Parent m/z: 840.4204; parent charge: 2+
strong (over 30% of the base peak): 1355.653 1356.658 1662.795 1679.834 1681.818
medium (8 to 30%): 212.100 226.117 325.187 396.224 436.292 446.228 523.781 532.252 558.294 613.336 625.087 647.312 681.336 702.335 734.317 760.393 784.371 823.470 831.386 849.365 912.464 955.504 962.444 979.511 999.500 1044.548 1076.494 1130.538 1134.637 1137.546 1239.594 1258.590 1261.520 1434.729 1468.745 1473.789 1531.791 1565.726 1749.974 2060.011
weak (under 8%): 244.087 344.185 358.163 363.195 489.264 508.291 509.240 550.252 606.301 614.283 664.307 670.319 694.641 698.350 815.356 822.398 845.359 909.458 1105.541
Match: PNIPQMSAFWYAVR
Match probability: 0.99
PTMs: none
Elemental formula: C79H114N20O19S
Calculated mass: 1678.8290 Da
Mass error: -1.6 ppm
Share of listed intensity explained: 41%
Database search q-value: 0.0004
Source protein: Maltose/maltodextrin-binding periplasmic protein (malE, P0AEX9)
Residues: 357-370
Species: Escherichia coli
Observed mass: 1678.826 Da
Order not fixed by the main ion series: P1-N2, A8-W10, Y11-R14
Interpreted peaks: 212.100 = b2; 325.187 = b3; 508.291 = y4; 664.307 = b6-NH3; 681.336 = b6; 912.464 = y7; 999.500 = y8; 1130.538 = y9; 1258.590 = y10; 1355.653 = y11; 1356.658 = y11 isotope; 1468.745 = y12; 1565.726 = y13-NH3; 1679.834 = precursor

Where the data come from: Derived from Mus musculus. Experimental condition: material: sperm from caudal epididymis; time: 8 weeks old; multiplexed genotypes: Tmem232 knockout and wild type. Enzyme used for proteolysis: trypsin. Data were collected on timsTOF Pro. These are deconvoluted peaks, so an ion of higher charge, the precursor included, can appear at its 1+ m/z.